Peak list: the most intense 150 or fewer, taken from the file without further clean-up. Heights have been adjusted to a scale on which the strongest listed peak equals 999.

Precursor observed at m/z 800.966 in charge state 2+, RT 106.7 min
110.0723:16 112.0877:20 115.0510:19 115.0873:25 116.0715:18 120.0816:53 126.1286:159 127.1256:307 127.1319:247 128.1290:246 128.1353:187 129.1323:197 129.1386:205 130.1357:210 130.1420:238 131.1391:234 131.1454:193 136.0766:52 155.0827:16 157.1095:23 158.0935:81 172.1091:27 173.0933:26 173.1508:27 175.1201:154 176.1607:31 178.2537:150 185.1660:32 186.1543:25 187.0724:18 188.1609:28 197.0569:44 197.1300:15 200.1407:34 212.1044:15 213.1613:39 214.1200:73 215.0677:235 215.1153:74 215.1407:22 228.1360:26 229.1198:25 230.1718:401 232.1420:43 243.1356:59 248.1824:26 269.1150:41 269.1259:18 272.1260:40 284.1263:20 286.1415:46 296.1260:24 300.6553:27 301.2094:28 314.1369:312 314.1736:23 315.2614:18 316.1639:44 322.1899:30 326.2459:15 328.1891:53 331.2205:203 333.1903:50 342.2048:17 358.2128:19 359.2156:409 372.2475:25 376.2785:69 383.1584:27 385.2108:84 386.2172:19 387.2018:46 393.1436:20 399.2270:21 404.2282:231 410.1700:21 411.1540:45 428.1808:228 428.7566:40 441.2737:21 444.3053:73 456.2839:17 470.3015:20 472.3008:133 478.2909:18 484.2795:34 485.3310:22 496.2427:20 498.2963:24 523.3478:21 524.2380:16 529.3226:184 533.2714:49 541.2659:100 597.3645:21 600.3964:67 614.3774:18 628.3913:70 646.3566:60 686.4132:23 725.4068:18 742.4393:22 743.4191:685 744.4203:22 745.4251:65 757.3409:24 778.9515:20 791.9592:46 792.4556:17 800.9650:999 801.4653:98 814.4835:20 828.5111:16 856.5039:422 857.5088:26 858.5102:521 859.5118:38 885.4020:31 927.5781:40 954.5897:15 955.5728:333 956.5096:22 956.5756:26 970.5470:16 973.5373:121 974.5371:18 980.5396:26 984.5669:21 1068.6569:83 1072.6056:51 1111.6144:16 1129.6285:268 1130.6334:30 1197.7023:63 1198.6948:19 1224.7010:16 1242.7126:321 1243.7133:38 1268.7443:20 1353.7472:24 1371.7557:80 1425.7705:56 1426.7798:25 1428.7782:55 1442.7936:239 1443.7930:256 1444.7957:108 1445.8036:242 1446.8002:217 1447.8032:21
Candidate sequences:
  (tmt)-ELGVDLVIEATGR, 99%
PTMs: a TMT 6/10/11-plex tag on the N-terminus; Elemental formula: C67[13C]4H122N17[15N]O23; Calculated monoisotopic mass: 1599.9035 Da; Intensity explained: 71%; Protein: Glyceraldehyde-3-phosphate dehydrogenase (Dhaf_2756, B8FWG9); Protein positions: 88-100; Species: Desulfitobacterium hafniense; Measured neutral mass: 1599.917 Da
Fragment ions: 175.1201 = y1 | 232.1420 = y2 | 333.1903 = y3 | 404.2282 = y4 | 533.2714 = y5 | 646.3566 = y6 | 745.4251 = y7 | 858.5102 = y8 | 973.5373 = y9 | 1072.6056 = y10 | 1129.6285 = y11 | 1242.7126 = y12 | 359.2156 = b1 | 472.3008 = b2 | 529.3226 = b3 | 628.3913 = b4 | 743.4191 = b5 | 856.5039 = b6 | 955.5728 = b7 | 1068.6569 = b8 | 1197.7023 = b9 | 1268.7443 = b10 | 157.1095 = y1-H2O | 158.0935 = y1-NH3 | 215.1153 = y2-NH3 | 316.1639 = y3-NH3 | 386.2172 = y4-H2O | 387.2018 = y4-NH3 | 956.5096 = y9-NH3 | 1111.6144 = y11-H2O | 1224.7010 = y12-H2O | 725.4068 = b5-H2O | 331.2205 = a1 | 444.3053 = a2 | 600.3964 = a4 | 828.5111 = a6 | 927.5781 = a7 | 791.9592 = p-H2O^2+ | 800.9650 = p^2+ | 155.0827 = AT-H2O internal | 173.0933 = AT internal | 185.1660 = LV-CO internal | 213.1613 = LV internal | 215.1407 = IE-CO internal | 229.1198 = DL internal | 243.1356 = IE internal | 272.1260 = GVD internal | 314.1736 = IEA internal | 326.2459 = LVI internal | 328.1891 = VDL internal | 342.2048 = VIE internal | 385.2108 = LGVD internal | 441.2737 = DLVI internal | 112.0877 = Imm-R-NH3 | 230.1718 = tag ion | 126.1286 = tag reporter | 127.1256 = tag reporter | 127.1319 = tag reporter | 128.1290 = tag reporter | 128.1353 = tag reporter | 129.1323 = tag reporter | 129.1386 = tag reporter | 130.1357 = tag reporter | 130.1420 = tag reporter | 131.1391 = tag reporter | 131.1454 = tag reporter | 744.4203 = b5 M+1 | 792.4556 = p-H2O^2+ M+1 | 801.4653 = p^2+ M+1 | 857.5088 = b6 M+1 | 859.5118 = y8 M+1 | 956.5756 = b7 M+1 | 974.5371 = y9 M+1 | 1130.6334 = y11 M+1 | 1243.7133 = y12 M+1

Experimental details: Material from Desulfitobacterium hafniense DCB-2 was analysed. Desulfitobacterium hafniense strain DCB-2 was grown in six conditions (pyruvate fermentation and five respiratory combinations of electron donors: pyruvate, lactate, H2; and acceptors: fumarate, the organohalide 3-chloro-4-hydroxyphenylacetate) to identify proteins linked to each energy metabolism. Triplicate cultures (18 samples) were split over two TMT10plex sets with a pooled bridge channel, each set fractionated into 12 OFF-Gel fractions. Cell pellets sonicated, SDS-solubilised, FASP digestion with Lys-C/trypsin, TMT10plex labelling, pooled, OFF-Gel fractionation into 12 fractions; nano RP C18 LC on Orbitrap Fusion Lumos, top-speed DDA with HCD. Sample conditions: strain: DCB-2; material: cells; extract: OFF-Gel peptide fraction; fraction: 01. The digest was prepared with trypsin. Mass spectrometer: Orbitrap Fusion Lumos. Fragmentation method: HCD.